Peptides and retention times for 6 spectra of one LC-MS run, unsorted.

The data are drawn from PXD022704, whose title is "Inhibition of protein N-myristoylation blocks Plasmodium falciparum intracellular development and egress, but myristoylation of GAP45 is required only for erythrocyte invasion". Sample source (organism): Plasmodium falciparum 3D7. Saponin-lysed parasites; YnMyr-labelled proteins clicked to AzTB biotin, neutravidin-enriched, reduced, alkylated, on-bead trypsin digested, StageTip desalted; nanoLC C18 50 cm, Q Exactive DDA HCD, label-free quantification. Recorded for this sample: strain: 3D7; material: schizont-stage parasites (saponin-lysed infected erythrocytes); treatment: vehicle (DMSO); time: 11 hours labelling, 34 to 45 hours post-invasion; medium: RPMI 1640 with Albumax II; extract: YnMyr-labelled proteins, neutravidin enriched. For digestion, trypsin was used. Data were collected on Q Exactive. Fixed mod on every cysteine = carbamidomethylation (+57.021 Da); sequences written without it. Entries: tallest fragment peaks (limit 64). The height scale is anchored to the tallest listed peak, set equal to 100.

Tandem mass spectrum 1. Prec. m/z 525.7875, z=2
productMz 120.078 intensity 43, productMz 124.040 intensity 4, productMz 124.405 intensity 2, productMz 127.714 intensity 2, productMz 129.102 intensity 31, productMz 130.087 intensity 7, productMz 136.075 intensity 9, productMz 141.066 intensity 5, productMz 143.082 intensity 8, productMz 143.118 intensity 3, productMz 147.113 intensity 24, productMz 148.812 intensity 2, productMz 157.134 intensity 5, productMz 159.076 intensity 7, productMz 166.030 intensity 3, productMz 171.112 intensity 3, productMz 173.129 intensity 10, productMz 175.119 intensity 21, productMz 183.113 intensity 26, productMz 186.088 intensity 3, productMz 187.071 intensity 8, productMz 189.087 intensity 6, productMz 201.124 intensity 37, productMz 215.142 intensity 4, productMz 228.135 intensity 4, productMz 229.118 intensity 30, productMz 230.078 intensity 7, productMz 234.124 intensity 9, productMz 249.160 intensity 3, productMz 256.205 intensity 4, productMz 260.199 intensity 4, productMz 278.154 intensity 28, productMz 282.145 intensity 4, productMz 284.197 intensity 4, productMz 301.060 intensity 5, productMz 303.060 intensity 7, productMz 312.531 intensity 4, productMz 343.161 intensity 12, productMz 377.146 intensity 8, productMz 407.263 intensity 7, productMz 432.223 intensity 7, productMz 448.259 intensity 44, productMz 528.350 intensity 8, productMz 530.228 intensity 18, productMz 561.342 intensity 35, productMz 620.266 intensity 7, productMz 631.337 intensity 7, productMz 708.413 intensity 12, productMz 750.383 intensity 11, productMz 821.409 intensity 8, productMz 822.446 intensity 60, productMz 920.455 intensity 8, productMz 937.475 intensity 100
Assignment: IDNFLGIMK
Assignment confidence: 99%
Not ruled out: -
Fragment ions:
120.078,imm F
129.102,y1-H2O+
130.087,y1-NH3+
143.118,LG-CO internal
147.113,y1+
171.112,LG internal
201.124,a2+
229.118,b2+
230.078,DN internal
278.154,y2+
284.197,LGI internal
343.161,b3+
377.146,DNF internal
432.223,NFLG internal
448.259,y4+
561.342,y5+
708.413,y6+
822.446,y7+
920.455,y8-NH3+
937.475,y8+
Recorded at 70.5 min

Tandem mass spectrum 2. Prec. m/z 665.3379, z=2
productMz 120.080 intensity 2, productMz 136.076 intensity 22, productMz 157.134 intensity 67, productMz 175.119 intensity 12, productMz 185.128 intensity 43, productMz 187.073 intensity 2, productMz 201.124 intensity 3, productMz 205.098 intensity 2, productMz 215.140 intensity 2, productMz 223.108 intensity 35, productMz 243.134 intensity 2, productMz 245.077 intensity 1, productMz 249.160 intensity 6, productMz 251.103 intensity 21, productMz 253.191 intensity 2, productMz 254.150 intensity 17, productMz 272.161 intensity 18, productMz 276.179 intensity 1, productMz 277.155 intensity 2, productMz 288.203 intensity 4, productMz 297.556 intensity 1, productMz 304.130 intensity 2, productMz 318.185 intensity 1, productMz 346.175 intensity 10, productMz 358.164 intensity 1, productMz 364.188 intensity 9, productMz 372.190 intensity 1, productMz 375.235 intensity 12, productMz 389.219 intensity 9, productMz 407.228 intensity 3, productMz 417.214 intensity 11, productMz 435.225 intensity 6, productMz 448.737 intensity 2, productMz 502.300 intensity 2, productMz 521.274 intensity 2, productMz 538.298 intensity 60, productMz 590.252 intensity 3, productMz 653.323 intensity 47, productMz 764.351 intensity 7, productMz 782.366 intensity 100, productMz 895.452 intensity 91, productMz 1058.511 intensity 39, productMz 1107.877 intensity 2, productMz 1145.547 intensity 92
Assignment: ALSYLEDYSLR
Assignment confidence: 99%
Not ruled out: -
Fragment ions:
136.076,imm Y
157.134,a2+
175.119,y1+
185.128,b2+
201.124,LS internal
215.140,LE-CO internal
223.108,SY-CO internal
243.134,LE internal
245.077,ED internal
249.160,YL-CO internal
251.103,SY internal
254.150,b3-H2O+
272.161,b3+
277.155,YL internal
288.203,y2+
346.175,LSY-H2O internal
358.164,LED internal
364.188,LSY internal
375.235,y3+
407.228,a4+
417.214,b4-H2O+
435.225,b4+
521.274,y4-NH3+
538.298,y4+
653.323,y5+
764.351,y6-H2O+
782.366,y6+
895.452,y7+
1058.511,y8+
1145.547,y9+
Recorded at 65.5 min

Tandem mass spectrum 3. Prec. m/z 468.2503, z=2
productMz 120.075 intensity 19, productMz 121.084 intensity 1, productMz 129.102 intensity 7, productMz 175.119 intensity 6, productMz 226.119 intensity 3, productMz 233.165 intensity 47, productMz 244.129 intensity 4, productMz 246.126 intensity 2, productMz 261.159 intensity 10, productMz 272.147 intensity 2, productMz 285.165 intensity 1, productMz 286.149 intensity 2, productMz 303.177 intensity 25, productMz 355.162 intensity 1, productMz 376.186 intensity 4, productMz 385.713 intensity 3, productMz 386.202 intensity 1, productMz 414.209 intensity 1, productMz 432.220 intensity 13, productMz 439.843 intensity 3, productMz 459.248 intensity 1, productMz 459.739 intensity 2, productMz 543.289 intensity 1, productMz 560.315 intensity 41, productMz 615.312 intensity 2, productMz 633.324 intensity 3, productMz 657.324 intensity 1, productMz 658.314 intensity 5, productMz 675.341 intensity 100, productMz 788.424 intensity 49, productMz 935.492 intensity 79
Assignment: FLDKEQR
Assignment confidence: 99%
Not ruled out: -
Fragment ions:
175.119,y1+
233.165,a2+
244.129,b4-NH3++
261.159,b2+
272.147,y4-NH3++
285.165,y2-H2O+
286.149,y2-NH3+
303.177,y2+
376.186,b3+
385.713,y6-H2O++
386.202,y6-NH3++
414.209,y3-H2O+
432.220,y3+
459.248,precursor-H2O++
459.739,precursor-NH3++
543.289,y4-NH3+
560.315,y4+
615.312,b5-H2O+
633.324,b5+
657.324,y5-H2O+
658.314,y5-NH3+
675.341,y5+
788.424,y6+
935.492,precursor+
Recorded at 16.4 min

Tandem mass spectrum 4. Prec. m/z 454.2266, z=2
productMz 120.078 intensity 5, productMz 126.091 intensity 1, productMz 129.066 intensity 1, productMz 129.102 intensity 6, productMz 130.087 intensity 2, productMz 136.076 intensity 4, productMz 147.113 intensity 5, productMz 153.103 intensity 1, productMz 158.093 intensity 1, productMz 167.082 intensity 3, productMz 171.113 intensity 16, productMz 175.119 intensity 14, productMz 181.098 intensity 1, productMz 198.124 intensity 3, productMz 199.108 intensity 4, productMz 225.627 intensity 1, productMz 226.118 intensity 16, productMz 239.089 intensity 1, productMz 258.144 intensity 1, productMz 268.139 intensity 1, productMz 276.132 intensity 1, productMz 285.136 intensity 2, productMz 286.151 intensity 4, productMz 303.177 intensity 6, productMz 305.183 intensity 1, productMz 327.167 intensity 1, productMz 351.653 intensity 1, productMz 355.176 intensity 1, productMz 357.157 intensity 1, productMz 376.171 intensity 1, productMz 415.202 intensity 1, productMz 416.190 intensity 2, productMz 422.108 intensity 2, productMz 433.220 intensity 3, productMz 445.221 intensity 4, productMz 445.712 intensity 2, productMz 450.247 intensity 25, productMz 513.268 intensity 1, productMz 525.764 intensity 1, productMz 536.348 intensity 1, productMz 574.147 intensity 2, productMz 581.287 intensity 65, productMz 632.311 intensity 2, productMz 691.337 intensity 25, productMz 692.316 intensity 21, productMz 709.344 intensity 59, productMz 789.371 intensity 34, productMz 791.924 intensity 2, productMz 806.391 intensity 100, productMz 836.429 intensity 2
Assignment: TPQMFQR
Assignment confidence: 99%
Not ruled out: -
Fragment ions:
158.093,y1-NH3+
171.113,a2+
175.119,y1+
181.098,b2-H2O+
198.124,PQ-CO internal
199.108,b2+
226.118,PQ internal
276.132,FQ internal
286.151,y2-NH3+
303.177,y2+
327.167,b3+
355.176,y5++
357.157,PQM internal
433.220,y3-NH3+
445.221,precursor-H2O++
445.712,precursor-NH3++
450.247,y3+
581.287,y4+
692.316,y5-NH3+
709.344,y5+
789.371,y6-NH3+
806.391,y6+
Recorded at 29.1 min

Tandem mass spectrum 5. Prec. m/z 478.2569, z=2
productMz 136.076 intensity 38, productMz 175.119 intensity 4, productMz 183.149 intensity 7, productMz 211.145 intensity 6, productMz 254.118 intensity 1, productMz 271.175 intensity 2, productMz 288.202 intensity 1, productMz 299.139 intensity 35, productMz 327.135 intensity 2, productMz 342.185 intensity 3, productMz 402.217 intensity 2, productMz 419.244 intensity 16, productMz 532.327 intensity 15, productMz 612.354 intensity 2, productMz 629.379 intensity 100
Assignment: YYPLMIR
Assignment confidence: 99%
Not ruled out: -
Fragment ions:
136.076,imm Y
175.119,y1+
183.149,PL-CO internal
211.145,PL internal
271.175,y2-NH3+
288.202,y2+
299.139,a2+
327.135,b2+
342.185,PLM internal
402.217,y3-NH3+
419.244,y3+
532.327,y4+
612.354,y5-NH3+
629.379,y5+
Recorded at 53.4 min

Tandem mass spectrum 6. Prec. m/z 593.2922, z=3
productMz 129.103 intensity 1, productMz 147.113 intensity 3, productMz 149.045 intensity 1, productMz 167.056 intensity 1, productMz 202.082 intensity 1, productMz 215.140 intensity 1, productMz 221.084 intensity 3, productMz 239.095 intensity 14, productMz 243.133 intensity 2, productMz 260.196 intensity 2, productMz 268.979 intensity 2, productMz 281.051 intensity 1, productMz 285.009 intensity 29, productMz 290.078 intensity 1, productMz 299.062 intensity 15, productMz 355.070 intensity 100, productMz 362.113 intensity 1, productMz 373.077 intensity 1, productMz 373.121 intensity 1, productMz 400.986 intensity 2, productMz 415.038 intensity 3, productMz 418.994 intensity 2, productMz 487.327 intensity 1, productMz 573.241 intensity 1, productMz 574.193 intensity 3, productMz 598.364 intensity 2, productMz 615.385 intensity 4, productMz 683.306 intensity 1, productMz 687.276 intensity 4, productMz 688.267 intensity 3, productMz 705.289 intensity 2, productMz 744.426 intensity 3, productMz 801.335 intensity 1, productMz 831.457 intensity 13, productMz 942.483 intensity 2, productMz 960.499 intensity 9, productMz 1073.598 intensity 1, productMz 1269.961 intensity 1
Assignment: NSCETLLESEQNLLK
Assignment confidence: 99%
Not ruled out: -
Fragment ions:
129.103,y1-H2O+
147.113,y1+
202.082,b2+
260.196,y2+
362.113,b3+
487.327,y4+
574.193,b5-H2O+
598.364,y5-NH3+
615.385,y5+
687.276,b6-H2O+
688.267,b6-NH3+
705.289,b6+
744.426,y6+
801.335,b7-NH3+
831.457,y7+
942.483,y8-H2O+
960.499,y8+
1073.598,y9+
Recorded at 66.9 min